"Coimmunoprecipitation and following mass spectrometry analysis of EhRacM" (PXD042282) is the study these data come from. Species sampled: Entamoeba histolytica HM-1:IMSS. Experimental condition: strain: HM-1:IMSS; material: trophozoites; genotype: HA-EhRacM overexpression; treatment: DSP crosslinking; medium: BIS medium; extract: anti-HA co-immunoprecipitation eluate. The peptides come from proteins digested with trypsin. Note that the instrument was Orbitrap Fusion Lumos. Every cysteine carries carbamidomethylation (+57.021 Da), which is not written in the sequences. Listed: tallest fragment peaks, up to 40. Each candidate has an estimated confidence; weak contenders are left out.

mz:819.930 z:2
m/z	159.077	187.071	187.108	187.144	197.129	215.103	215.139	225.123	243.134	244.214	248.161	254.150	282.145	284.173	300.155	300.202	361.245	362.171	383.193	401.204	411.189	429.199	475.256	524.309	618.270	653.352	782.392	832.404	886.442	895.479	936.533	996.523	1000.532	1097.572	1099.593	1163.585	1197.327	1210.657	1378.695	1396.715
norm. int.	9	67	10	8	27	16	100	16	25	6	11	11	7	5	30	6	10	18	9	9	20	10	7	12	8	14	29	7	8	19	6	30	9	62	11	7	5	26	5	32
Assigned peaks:
248.161 y2 +TK
361.245 y3 +L
524.309 y4 +Y
653.352 y5 +E
782.392 y6 +E
895.479 y7 +I
996.523 y8 +T
1097.572 y9 +T
1210.657 y10 +L
1396.715 y12 +GE
243.134 b2 +EI
300.155 b3 +G
429.199 b4 +E
225.123 b2-H2O
282.145 b3-H2O
411.189 b4-H2O
215.139 a2
401.204 a4
159.077 GE-CO internal
187.071 GE internal
Matches:
- EIGELTTIEEYLTK [0.99]
PTMs: none | Elemental formula: C73H119N15O27 | Calculated mass: 1637.8400 Da | Matched intensity: 74% | Cleavages seen: 11 of 13 | From protein: Rhodanese domain-containing protein (EHI_175400, C4M3A7) | Species: Entamoeba histolytica | Stretches of unproven order: E1-I2, T13-K14